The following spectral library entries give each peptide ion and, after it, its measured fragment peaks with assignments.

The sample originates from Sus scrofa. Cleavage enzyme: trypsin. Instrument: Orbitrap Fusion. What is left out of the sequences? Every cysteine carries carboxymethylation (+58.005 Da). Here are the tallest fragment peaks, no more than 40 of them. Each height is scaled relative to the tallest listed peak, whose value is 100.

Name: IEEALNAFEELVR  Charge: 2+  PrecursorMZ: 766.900
- 1290.685 (21) y11
- 1235.669 (100)
- 1164.630 (77)
- 1161.643 (27) y10
- 1091.592 (16)
- 1090.603 (31) y9
- 1035.587 (62)
- 977.518 (64) y8
- 906.541 (45)
- 863.471 (32) y7
- 831.451 (15)
- 793.454 (89)
- 792.434 (35) y6
- 741.394 (11) b7
- 680.371 (36)
- 673.361 (36)
- 663.343 (15)
- 645.364 (16) y5
- 628.302 (13)
- 552.310 (29)
- 443.220 (15) b4
- 441.169 (12)
- 423.266 (23)
- 372.182 (14) b3
- 370.213 (19)
- 355.240 (11)
- 330.134 (19) int(EEA)
- 299.175 (44)
- 260.198 (14)
- 243.137 (29) b2
- 242.153 (11)
- 215.141 (25) a2
- 175.121 (20) y1
- 171.115 (25)
- 149.181 (11)
- 149.142 (18)
- 147.114 (21)
- 143.119 (36)
- 136.077 (18)
- 129.104 (11)
How sure: very high, 99%

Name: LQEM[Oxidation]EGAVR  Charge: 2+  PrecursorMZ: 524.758
- 935.435 (10) y8
- 918.409 (11) y8-17
- 871.439 (8) y8-64
- 854.414 (12)
- 807.375 (62) y7
- 789.367 (8) y7-18
- 743.377 (100) y7-64
- 725.366 (13)
- 678.332 (20) y6
- 657.337 (7)
- 615.344 (8)
- 614.334 (21) y6-64
- 531.296 (30) y5
- 513.286 (7) y5-18
- 507.245 (15)
- 475.247 (25)
- 459.217 (31) y8-18(2+)
- 450.210 (4)
- 427.712 (16)
- 427.217 (11)
- 419.205 (4)
- 418.211 (4)
- 402.251 (35) y4
- 401.217 (3)
- 388.123 (9)
- 371.196 (4) b3
- 345.229 (5) y3
- 339.670 (4) y6(2+)
- 336.161 (4)
- 274.191 (8) y2
- 259.078 (4)
- 258.112 (4) int(QE)
- 242.153 (28) b2
- 225.126 (20) b2-17
- 214.158 (3) a2
- 208.099 (7)
- 175.121 (18) y1
- 173.474 (8)
- 131.119 (39)
- 129.104 (6)
How sure: very high, 99%